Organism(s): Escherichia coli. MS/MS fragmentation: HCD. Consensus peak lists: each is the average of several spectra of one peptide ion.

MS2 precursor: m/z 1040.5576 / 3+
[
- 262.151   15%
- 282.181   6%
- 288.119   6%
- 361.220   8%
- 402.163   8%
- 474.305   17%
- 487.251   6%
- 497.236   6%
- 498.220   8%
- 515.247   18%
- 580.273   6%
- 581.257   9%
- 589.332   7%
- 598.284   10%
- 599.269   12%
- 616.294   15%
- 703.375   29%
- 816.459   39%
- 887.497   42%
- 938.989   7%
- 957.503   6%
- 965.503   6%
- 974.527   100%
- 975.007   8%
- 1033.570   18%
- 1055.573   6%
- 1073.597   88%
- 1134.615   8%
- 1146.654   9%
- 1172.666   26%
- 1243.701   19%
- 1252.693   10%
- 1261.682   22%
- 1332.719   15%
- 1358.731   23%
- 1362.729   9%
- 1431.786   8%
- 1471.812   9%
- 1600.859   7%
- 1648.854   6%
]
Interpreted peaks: y2+ at 262.15 | y3+ at 361.22 | y4+ at 474.31 | y5+ at 589.33 | y6+ at 703.38 | y7+ at 816.46 | y8+ at 887.50 | y9+ at 974.53 | y10+ at 1073.60 | y11+ at 1172.67 | y12+ at 1243.70 | y13+ at 1358.73 | y14+ at 1471.81 | y15+ at 1600.86 | y24++ at 1252.69 | b3+ at 288.12 | b4+ at 402.16 | b5+ at 515.25 | b6+ at 616.29 | b16+ at 1648.85 | b18++ at 938.99 | y9-NH3+ at 957.50 | b5-H2O+ at 497.24 | b5-NH3+ at 498.22 | b6-H2O+ at 598.28 | b6-NH3+ at 599.27 | b19-H2O++ at 965.50 | a5+ at 487.25 | int. PIA at 282.18
Candidate sequences: {"TADNLTPIAIHSATLEIDAVVSALNDLVSR": "high"}
Mods: none | Explained intensity: 83%